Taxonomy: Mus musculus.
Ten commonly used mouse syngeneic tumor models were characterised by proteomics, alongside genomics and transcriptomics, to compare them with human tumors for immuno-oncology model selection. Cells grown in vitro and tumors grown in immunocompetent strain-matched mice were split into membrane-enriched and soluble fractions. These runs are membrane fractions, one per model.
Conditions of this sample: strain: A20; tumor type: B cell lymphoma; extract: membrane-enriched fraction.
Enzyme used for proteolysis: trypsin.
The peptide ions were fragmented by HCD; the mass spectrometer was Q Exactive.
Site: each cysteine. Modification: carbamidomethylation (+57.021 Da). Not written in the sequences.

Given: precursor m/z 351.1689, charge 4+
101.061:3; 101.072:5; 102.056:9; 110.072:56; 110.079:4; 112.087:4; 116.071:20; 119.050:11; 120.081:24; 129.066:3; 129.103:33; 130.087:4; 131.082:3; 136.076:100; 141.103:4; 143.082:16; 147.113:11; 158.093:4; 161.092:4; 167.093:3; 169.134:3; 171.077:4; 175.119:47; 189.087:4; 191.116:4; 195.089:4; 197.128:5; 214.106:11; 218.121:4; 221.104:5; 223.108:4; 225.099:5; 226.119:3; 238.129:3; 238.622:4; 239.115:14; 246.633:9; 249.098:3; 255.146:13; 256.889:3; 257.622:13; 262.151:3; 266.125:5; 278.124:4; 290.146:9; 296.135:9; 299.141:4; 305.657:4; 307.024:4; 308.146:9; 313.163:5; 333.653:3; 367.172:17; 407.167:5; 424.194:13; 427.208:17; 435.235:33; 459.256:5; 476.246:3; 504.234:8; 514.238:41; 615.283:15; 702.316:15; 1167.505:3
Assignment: GTHQLYSTSHDR 99%
Calculated monoisotopic mass: 1400.6433 Da
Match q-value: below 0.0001
Precursor neutral mass: 1400.646 Da
Order taken from the database: G1-H3, L5-Y6
Annotated peaks:
* 101.072 = Imm-Q
* 110.072 = Imm-H
* 112.087 = Imm-R-NH3
* 131.082 = a2
* 136.076 = Imm-Y
* 158.093 = y1-NH3
* 161.092 = ST-CO internal
* 171.077 = ST-H2O internal
* 175.119 = y1
* 189.087 = ST internal
* 214.106 = y3++
* 221.104 = TH-H2O internal
* 225.099 = SH internal
* 238.129 = HQ-CO internal
* 239.115 = TH internal
* 257.622 = y4++
* 266.125 = HQ internal
* 278.124 = b3-H2O
* 290.146 = y2
* 296.135 = b3
* 299.141 = y5-H2O++
* 308.146 = y5++
* 367.172 = THQ internal
* 407.167 = b4-NH3
* 424.194 = b4
* 427.208 = y3
* 514.238 = y4
* 615.283 = y5
* 702.316 = y6